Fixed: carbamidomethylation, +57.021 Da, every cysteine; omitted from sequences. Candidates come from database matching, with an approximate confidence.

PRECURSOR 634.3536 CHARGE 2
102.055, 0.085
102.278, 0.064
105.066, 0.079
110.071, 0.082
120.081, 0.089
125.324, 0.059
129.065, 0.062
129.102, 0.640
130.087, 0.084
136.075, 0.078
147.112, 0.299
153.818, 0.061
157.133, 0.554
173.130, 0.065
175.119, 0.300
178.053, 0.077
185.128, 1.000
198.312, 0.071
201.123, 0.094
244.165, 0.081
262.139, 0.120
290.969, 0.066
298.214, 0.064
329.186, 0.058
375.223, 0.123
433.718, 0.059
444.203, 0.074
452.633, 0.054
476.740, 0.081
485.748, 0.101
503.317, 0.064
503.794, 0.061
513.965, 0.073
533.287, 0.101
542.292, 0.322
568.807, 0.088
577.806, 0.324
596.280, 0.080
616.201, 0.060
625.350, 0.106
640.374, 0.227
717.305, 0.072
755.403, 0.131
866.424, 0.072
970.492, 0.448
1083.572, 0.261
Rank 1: LALSQN(+0.98)HKLDK (99%)
Molecular formula: C55H94N16O18 | Monoisotopic mass: 1266.6932 Da | Precursor error: -0.4 ppm | Matched intensity: 75% | Neutral mass: 1266.693 Da
Fragment matches:
ion	m/z
y1	147.112
y2	262.139
y3	375.223
y4	503.317
y5	640.374
y6	755.403
y8	970.492
y8(2+)	485.748
y9	1083.572
y9(2+)	542.292
y10(2+)	577.806
b2	185.128
b3	298.214
y1-H2O	129.102
y1-NH3	130.087
y7-NH3	866.424
y7-NH3(2+)	433.718
y8-H2O(2+)	476.740
y9-H2O(2+)	533.287
y10-H2O(2+)	568.807
a2	157.133
precursor-H2O(2+)	625.350
int LS	201.123
immonium H	110.071

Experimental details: The specimen is from Homo sapiens. Protease for the digest: trypsin. Ions fragmented via HCD.